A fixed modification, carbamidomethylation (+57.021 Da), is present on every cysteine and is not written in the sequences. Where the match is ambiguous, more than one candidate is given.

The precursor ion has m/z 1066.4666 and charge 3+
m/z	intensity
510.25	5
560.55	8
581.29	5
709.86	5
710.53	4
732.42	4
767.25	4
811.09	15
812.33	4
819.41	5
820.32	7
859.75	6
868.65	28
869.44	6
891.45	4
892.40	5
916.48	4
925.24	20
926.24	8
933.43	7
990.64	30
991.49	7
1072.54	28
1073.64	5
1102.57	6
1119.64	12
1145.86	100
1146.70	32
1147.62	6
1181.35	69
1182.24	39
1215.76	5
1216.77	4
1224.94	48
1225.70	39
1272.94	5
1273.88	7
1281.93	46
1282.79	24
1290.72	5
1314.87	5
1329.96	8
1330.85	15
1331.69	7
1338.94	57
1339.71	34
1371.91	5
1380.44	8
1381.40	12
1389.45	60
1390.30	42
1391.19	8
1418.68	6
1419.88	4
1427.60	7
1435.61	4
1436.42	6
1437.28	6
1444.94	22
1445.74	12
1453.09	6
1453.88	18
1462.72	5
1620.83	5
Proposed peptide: YEQTNNSAFYMIDSDEAVWNTGRDEGGK
Chance of being right: 0.99
Other possibilities: none in contention
Mods: none | Calculated monoisotopic mass: 3196.3680 Da | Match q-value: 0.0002 | Species: Bdellovibrio bacteriovorus | Stretches of unproven order: Y1-E2, F9-M11, E16-V18, N20-K28
Identified fragments: y13^2 (709.86); y14^2 (767.25); y15^2 (811.09); b7-NH3 (820.32); y16^2 (868.65); y17^2 (925.24); y9 (933.43); y18^2 or b17^2 (990.64); y10-NH3 (1102.57); y10 (1119.64); y20^2 (1145.86); y21^2 (1181.35); y22^2 (1224.94); y23^2 (1281.93); y24-H2O^2 or y24-NH3^2 (1329.96); y24^2 (1338.94); y25-H2O^2 or y25-NH3^2 (1380.44); y25^2 (1389.45); y13 (1418.68); y26^2 (1453.09); b12 (1462.72); y15 (1620.83)

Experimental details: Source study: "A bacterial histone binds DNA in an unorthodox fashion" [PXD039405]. The sample: organism: Bdellovibrio bacteriovorus; material: cells; extract: sucrose gradient top fraction (soluble cytosolic proteins); method: LTQ Orbitrap Velos, CID, 120 min stepped gradient. Proteins were cut into peptides with trypsin. Fragmentation: CID. MS2 resolution: low (0.5 m/z tolerance).